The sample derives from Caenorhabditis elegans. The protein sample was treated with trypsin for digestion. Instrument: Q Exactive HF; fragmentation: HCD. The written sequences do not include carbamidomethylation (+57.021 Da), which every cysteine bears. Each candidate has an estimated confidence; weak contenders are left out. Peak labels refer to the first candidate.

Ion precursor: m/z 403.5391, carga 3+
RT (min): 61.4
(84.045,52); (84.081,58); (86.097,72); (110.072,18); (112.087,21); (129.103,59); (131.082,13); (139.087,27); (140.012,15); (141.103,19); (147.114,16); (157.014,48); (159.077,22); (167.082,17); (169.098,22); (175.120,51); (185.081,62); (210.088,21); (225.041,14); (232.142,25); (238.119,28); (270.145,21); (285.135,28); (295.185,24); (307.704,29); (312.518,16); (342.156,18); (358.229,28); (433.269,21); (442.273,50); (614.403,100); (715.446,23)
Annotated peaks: 175.120 y(1) +R, 614.403 y(5), 307.704 y(5)²⁺, 715.446 y(6) +T, 358.229 y(6)²⁺, 442.273 y(8)²⁺ +PA, 295.185 y(8)³⁺, 159.077 b(2) +AS, 433.269 y(8)-H2O²⁺, 131.082 a(2), 270.145 internal PAT, 84.081 Imm-K-NH3, 86.097 Imm-L/I, 112.087 Imm-R-NH3
Top hit: ASS[+79.9663]PATPTLKR, probability 0.95
Modifications: phosphorylation on S3
Formula: C48H86N15O19P
Precursor error: -0.6 ppm
Backbone bonds with an ion: 5 of 10
Species: Caenorhabditis elegans
Measured neutral mass: 1207.595 Da
Residues the ladder does not order: A1-S2, P4-A5, P7-K10